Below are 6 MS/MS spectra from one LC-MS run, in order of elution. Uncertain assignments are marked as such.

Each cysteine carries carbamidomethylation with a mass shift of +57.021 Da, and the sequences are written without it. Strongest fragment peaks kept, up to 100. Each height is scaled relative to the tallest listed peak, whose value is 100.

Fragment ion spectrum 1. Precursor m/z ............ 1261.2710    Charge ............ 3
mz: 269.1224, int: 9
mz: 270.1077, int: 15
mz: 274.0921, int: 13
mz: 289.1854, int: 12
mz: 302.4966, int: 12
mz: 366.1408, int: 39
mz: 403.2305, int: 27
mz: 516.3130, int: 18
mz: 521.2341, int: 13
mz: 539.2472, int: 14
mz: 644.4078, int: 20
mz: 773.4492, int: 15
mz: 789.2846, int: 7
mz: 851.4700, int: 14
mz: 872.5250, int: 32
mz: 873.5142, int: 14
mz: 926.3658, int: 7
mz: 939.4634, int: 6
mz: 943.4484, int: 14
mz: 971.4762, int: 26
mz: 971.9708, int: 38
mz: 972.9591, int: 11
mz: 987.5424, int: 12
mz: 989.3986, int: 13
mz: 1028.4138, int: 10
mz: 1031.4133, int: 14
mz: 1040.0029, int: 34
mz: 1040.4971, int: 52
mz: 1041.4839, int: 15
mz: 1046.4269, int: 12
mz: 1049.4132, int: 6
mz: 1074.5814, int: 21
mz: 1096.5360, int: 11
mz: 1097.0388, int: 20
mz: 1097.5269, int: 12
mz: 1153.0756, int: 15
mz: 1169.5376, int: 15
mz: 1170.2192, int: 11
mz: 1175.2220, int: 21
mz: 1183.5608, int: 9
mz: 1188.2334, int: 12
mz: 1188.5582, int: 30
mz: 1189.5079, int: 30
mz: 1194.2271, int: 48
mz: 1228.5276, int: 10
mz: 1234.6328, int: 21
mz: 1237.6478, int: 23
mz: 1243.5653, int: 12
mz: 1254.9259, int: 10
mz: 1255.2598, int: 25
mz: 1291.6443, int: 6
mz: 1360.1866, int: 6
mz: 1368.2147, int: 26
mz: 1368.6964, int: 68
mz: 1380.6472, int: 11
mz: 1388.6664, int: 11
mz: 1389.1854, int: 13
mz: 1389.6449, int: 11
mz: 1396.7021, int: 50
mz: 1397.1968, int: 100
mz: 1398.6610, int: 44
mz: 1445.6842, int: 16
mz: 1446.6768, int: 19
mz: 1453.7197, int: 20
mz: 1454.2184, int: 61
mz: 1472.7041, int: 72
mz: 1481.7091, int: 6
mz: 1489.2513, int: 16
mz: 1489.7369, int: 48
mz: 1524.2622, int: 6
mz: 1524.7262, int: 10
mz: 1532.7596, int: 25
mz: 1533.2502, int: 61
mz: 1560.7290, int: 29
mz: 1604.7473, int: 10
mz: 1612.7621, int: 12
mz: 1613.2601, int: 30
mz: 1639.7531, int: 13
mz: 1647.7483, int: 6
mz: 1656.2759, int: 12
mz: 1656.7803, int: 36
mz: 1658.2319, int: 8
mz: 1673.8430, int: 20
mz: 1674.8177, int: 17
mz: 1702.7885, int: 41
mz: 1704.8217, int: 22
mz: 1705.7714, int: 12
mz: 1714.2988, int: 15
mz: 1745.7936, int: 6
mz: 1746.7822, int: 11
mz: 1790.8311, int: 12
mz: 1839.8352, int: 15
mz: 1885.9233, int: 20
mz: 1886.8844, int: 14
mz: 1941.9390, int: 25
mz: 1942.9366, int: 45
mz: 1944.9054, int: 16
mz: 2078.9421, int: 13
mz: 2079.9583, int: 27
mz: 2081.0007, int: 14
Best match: SLGPN(+0.98)SCSANGPGLYLIHGPN(+0.98)LYCYSDVEKLNAAK, probability 0.95
Mods: deamidation on N5 and deamidation on N21
Formula: C165H253N43O55S2
Error: +3.9 ppm
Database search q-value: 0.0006
Order not fixed by the main ion series: S1-P4, P12-G13, L14-L16, P20-N21, Y23-C24, A33-K35
Matched peaks:
internal NGP	269.1224
internal GPN(+0.98)	270.1077
y_3	289.1854
y_4	403.2305
y_5	516.3130
b_6-H2O	539.2472
y_6	644.4078
y_7	773.4492
y_8	872.5250
y_16++	943.4484
y_17++	971.9708
y_9	987.5424
b_10	989.3986
b_11-H2O	1028.4138
y_18++	1040.4971
b_11	1046.4269
y_10	1074.5814
y_19++	1097.0388
y_11	1237.6478
precursor-H2O+++	1255.2598
y_22++	1291.6443
y_24-NH3++	1360.1866
y_24++	1368.6964
y_12-NH3	1380.6472
y_25-NH3++	1388.6664
y_25++	1397.1968
y_26-NH3++	1445.6842
y_26++	1454.2184
y_27++	1489.7369
y_28-H2O++	1524.2622
y_28-NH3++	1524.7262
y_28++	1533.2502
y_13	1560.7290
y_29-NH3++	1604.7473
y_29++	1613.2601
y_30++	1656.7803
y_14	1673.8430
a_17	1674.8177
b_17	1702.7885
y_31-NH3++	1705.7714
y_31++	1714.2988
b_18	1839.8352
y_16	1885.9233
y_17	1942.9366
y_18	2079.9583

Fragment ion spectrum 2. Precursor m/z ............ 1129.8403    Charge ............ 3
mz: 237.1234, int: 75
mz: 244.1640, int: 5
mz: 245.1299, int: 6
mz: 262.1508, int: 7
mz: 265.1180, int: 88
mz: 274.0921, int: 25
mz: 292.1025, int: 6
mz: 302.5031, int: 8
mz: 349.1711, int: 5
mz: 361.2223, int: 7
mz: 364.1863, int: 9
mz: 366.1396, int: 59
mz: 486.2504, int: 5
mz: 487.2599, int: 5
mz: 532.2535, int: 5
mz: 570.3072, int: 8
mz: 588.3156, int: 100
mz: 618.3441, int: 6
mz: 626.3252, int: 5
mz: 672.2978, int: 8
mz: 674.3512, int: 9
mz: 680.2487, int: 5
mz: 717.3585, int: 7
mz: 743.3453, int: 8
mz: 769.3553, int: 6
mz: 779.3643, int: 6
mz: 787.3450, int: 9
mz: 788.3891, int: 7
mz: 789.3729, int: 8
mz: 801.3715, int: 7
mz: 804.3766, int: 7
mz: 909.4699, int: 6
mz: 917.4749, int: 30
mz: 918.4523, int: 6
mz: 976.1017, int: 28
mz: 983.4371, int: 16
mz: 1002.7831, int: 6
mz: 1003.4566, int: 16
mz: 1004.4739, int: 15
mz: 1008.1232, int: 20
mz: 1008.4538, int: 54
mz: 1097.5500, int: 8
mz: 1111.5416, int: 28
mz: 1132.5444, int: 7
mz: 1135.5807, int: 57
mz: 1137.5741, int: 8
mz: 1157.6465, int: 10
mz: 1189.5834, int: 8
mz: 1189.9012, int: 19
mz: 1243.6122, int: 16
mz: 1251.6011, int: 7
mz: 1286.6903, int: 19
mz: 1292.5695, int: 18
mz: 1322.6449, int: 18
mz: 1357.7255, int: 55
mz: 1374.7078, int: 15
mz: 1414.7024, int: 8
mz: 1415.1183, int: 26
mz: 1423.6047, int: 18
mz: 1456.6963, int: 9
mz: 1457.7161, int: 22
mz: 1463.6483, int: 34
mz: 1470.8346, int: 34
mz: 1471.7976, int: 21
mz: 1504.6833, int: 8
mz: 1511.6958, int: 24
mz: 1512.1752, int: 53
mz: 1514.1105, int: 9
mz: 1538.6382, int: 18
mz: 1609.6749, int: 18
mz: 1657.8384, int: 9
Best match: TYVPPPFSQDLFTFHADMCQSQN(+0.98)EELQR isolated at M+1, probability 0.90
Mods: deamidation on N23
Formula: C149H216N38O49S2
Order not fixed by the main ion series: T1-Y2, P6-D10, L11-H15, C19-Q20, S21-Q22, E24-R28
Matched peaks:
a_2	237.1234
b_2	265.1180
b_3	364.1863
y_5	674.3512
y_6	789.3729
y_8	1004.4739
y_25+++	1008.4538
b_10	1132.5444
y_10	1292.5695
b_12-H2O	1374.7078
y_23++	1415.1183
y_11	1423.6047
y_24++	1463.6483
y_25++	1512.1752
y_12	1538.6382
y_13	1609.6749

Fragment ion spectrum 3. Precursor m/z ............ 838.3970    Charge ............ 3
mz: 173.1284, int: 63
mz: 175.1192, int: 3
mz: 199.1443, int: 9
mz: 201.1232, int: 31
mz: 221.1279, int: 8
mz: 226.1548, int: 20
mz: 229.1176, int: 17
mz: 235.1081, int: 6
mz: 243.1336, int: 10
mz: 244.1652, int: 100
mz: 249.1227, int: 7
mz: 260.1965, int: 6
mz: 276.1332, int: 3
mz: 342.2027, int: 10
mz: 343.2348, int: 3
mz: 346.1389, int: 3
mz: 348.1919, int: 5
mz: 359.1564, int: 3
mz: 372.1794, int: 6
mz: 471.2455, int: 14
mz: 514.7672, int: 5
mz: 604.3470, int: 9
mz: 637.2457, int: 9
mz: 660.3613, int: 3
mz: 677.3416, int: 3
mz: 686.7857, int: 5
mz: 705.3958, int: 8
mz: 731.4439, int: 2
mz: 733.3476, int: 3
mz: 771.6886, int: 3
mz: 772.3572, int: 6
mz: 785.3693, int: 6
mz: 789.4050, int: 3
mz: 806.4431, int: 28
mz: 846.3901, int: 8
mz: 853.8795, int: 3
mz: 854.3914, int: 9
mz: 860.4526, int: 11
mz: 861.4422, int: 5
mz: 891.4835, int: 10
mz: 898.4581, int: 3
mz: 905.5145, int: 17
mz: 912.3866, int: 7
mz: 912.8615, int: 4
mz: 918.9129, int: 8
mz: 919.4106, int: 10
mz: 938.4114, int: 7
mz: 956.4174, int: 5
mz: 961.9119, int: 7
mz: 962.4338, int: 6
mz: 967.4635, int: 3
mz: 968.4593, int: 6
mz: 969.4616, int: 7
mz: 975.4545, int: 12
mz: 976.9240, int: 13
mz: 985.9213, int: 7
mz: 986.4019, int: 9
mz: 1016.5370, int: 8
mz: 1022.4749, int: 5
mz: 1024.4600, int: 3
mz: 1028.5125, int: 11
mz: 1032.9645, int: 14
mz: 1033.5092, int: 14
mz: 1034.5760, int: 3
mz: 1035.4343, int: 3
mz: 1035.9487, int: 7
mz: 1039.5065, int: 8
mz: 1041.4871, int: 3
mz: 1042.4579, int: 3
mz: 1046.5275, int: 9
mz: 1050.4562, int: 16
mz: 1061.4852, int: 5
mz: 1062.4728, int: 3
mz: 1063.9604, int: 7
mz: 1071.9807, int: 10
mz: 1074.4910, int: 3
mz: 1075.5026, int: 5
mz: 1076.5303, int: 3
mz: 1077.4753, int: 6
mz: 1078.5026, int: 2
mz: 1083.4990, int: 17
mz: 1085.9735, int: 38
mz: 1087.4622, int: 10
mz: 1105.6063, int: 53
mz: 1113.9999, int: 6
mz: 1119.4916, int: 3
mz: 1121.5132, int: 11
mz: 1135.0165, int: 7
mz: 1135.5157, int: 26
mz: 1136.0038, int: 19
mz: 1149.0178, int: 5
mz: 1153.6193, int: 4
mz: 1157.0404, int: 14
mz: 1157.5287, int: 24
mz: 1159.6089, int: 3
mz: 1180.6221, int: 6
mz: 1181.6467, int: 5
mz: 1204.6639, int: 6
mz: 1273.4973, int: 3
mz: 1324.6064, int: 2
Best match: SLFTDLEAENDVLHCVAFAVPK and a potassium ion in place of a proton (+37.956 Da), position not fixed by the fragments, probability 0.90
Matched peaks:
a_2	173.1284
b_2	201.1232
internal FT-CO	221.1279
y_2-H2O	226.1548
internal DL	229.1176
internal LE	243.1336
y_2	244.1652
internal FT	249.1227
y_3	343.2348
b_3	348.1919
y_9++	514.7672
b_6	677.3416
y_7	731.4439
y_20+++	771.6886
y_15++	854.3914
y_8	891.4835
y_16++	918.9129
y_16++ 13C	919.4106
y_17++	975.4545
b_17++	976.9240
y_18-NH3++	1024.4600
y_18++	1032.9645
b_18++	1050.4562
y_19-H2O++	1074.4910
b_19-NH3++	1077.4753
y_19++	1083.4990
b_19++	1085.9735
b_20++	1135.5157
y_20++	1157.0404
b_11	1273.4973

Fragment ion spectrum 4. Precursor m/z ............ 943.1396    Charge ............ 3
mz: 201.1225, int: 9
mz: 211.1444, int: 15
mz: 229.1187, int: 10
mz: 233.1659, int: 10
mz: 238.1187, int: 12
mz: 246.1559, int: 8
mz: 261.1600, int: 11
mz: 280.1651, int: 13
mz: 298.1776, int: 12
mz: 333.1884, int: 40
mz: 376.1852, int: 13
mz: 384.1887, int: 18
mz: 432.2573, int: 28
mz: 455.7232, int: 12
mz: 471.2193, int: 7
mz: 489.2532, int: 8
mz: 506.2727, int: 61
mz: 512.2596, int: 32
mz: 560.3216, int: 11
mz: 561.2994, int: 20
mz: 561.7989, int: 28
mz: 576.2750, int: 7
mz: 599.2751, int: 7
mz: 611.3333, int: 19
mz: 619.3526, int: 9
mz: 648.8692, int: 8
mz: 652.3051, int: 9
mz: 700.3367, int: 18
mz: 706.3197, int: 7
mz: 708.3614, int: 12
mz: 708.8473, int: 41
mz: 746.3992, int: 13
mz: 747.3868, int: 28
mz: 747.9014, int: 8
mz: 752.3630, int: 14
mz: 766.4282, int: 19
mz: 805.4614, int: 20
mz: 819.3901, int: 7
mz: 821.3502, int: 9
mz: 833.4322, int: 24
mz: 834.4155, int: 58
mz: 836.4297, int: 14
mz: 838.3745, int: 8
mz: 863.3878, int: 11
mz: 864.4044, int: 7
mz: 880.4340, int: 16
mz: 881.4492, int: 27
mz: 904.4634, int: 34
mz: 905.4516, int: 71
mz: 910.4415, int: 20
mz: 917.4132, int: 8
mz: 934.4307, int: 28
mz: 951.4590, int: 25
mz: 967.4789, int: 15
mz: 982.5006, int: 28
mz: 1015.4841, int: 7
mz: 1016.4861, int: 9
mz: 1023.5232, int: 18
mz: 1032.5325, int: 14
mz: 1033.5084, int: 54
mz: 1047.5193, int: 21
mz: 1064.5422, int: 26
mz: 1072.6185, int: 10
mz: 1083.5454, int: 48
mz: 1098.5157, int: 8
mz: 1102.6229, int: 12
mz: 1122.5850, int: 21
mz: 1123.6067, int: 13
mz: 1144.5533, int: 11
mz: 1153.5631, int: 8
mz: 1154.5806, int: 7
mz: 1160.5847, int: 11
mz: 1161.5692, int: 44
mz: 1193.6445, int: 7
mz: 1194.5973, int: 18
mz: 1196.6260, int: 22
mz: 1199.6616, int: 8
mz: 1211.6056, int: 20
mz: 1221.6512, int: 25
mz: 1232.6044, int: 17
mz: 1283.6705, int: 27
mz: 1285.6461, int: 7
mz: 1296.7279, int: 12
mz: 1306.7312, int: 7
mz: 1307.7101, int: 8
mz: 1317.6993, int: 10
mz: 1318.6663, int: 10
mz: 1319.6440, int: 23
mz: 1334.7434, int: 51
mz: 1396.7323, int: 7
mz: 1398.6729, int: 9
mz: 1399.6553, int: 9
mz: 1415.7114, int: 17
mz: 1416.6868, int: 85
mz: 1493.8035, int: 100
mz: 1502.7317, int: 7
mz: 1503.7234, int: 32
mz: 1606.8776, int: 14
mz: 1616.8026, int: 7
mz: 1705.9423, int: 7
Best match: IDFLNNYALFLSPSAQQASWQ(+0.98)VSAR, probability 0.98
Mods: deamidation on Q21
Formula: C129H191N33O39
Error: -0.3 ppm
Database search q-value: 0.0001
Order not fixed by the main ion series: I1-D2, L4-A8, A24-R25
Matched peaks:
a_2	201.1225
b_2	229.1187
internal FL-CO	233.1659
y_2	246.1559
internal FL	261.1600
internal LSP-H2O	280.1651
internal LSP	298.1776
y_3	333.1884
b_3	376.1852
internal PSAQ	384.1887
y_4	432.2573
y_5	561.2994
b_6-NH3	700.3367
y_13++	708.8473
y_6	747.3868
y_14++	752.3630
y_7	834.4155
b_7-NH3	863.3878
y_8	905.4516
b_8-NH3	934.4307
b_8	951.4590
y_9-NH3	1016.4861
y_9	1033.5084
b_9-NH3	1047.5193
b_9	1064.5422
y_10-NH3	1144.5533
y_10	1161.5692
b_10-NH3	1194.5973
b_10	1211.6056
y_11	1232.6044
y_12	1319.6440
y_13-H2O	1398.6729
y_13-NH3	1399.6553
y_13	1416.6868
y_14	1503.7234
y_15	1616.8026

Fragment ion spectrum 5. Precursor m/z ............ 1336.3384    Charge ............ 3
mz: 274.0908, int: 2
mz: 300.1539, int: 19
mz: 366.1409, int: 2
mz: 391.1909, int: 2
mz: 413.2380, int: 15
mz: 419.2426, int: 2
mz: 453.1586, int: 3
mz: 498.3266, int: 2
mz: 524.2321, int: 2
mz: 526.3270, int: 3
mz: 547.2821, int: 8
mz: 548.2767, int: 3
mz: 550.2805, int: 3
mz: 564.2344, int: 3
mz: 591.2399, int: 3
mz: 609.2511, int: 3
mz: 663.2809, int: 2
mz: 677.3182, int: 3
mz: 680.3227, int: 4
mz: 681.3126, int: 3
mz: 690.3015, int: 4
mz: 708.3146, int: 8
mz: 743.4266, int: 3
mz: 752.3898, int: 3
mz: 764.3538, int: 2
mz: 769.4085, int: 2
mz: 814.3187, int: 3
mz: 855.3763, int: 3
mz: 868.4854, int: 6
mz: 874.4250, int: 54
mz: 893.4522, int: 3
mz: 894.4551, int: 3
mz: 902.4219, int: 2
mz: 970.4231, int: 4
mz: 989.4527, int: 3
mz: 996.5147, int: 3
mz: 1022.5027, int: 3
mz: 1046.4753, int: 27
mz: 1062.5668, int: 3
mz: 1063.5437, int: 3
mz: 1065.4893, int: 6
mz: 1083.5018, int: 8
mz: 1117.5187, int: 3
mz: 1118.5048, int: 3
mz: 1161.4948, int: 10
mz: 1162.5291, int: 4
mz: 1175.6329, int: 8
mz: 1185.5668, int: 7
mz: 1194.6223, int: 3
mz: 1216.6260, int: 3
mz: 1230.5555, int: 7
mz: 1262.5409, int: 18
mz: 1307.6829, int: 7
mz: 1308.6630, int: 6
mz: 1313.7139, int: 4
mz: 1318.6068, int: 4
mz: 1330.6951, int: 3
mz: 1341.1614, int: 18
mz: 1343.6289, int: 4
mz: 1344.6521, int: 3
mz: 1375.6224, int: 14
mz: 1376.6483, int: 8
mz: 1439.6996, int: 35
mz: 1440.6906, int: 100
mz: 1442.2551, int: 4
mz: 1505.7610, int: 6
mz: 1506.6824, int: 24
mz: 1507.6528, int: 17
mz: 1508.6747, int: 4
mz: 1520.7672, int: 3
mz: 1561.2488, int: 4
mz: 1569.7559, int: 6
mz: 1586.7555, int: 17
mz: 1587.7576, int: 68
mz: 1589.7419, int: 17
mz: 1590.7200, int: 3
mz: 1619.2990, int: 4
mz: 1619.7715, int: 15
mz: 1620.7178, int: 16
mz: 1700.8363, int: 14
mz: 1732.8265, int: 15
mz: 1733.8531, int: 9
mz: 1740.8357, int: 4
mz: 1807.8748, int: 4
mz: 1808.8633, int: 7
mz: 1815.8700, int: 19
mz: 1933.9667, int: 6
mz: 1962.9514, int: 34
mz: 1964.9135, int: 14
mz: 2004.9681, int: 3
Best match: GIEILN(+0.98)QVQESLPELSNHASILIMLTDGDPTEGVTDR isolated at M+1, probability 0.90
Mods: deamidation on N6
Formula: C171H281N45O63S
Order not fixed by the main ion series: G1-E3, N6-Q7, E10-L12, P13-I21, P30-E32, G33-V34, T35-R37
Matched peaks:
b_3	300.1539
y_3	391.1909
b_4	413.2380
a_5	498.3266
b_5	526.3270
y_5	547.2821
b_7-NH3	752.3898
b_7	769.4085
b_8	868.4854
y_8	874.4250
y_9	989.4527
y_10	1046.4753
y_11	1161.4948
b_11-H2O	1194.6223
y_12	1262.5409
b_12-H2O	1307.6829
b_12-NH3	1308.6630
y_25++	1341.1614
y_13	1375.6224
y_28++	1505.7610
y_14	1506.6824
y_29-NH3++	1561.2488
y_29++	1569.7559
y_30++	1619.2990
y_15	1619.7715
y_16	1732.8265
y_32++	1740.8357

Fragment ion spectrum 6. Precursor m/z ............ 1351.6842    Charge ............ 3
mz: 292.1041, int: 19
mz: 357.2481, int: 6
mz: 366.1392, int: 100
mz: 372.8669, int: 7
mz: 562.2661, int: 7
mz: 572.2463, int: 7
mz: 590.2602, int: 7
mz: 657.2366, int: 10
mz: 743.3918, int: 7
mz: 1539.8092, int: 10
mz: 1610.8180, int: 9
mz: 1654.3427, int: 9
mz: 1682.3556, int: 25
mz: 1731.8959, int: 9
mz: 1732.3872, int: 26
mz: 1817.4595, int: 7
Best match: SM(+15.99)QGGLVGNDETVALTAFVTIALHHGLAVFQDEGAEPLK isolated at M+1, probability 0.55
Matched peaks:
y_3	357.2481
a_6	562.2661
b_6-H2O	572.2463
b_6	590.2602
y_7	743.3918
y_15	1610.8180
y_32++	1682.3556
y_33++	1731.8959
y_33++ 13C	1732.3872

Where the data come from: Species sampled: Homo sapiens. Sample conditions: material: depleted plasma; treatment: adalimumab; clinical group: axial spondyloarthritis, non-responder. Proteolysis was carried out with trypsin. Instrument = Q Exactive HF.